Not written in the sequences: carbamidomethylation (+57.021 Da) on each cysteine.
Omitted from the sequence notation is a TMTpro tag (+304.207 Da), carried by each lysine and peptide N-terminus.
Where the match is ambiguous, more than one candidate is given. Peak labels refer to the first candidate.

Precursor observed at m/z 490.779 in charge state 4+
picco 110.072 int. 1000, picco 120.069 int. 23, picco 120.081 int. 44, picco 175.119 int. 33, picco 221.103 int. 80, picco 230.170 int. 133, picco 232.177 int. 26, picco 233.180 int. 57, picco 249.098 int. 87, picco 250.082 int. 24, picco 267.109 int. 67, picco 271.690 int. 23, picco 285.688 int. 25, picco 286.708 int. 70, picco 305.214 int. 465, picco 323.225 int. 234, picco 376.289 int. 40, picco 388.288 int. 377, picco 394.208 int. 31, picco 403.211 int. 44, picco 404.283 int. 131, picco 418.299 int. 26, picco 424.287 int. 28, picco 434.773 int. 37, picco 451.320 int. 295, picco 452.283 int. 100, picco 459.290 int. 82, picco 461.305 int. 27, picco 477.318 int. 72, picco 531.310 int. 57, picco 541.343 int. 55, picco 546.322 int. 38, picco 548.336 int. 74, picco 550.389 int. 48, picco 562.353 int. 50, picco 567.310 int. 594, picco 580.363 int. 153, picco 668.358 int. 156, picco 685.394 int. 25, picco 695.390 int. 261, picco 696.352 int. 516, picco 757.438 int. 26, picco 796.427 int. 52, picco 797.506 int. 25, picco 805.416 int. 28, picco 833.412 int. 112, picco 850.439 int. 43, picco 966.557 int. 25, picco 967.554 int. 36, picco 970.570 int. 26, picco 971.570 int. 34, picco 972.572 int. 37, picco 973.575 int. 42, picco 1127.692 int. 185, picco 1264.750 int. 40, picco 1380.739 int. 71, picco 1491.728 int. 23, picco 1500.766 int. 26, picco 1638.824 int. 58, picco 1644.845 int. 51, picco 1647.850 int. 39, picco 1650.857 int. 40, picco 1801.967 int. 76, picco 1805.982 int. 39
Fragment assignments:
ion	m/z
y1 +K	451.320
y2 +E	580.363
y3 +D	695.390
y4 +K	1127.692
y5 +H	1264.750
b1 +F	452.283
b2 +D	567.310
b3 +E	696.352
b4 +H	833.412
b6 +KD	1380.739
y2-H2O	562.353
a1	424.287
a3	668.358
a4	805.416
int. EH-H2O	249.098
int. EH	267.109
int. KD	548.336
int. HKD	685.394
immonium H	110.072
immonium F	120.081
whole tag	305.214
Leading candidate: FDEHKDEK (prob. 0.99)
Elemental formula: C69[13C]21H141N15[15N]6O26; Calculated monoisotopic mass: 1959.0883 Da; Share of listed intensity explained: 64%; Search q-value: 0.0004; Protein: NADH dehydrogenase [ubiquinone] 1 beta subcomplex subunit 9 (NDUFB9, A0A9F2W772); Observed mass: 1959.087 Da; Residues whose order the peaks leave open: none

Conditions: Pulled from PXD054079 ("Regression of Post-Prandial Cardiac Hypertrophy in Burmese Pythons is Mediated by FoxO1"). In terms of species, the sample is from Python bivittatus. Experimental condition: material: heart ventricle tissue; mixed: pooled feeding timepoints (TMT multiplex). Digest: trypsin. Measured on Q Exactive HF-X. Multiply charged fragments may be listed at their singly charged m/z, since the data were charge-deconvoluted.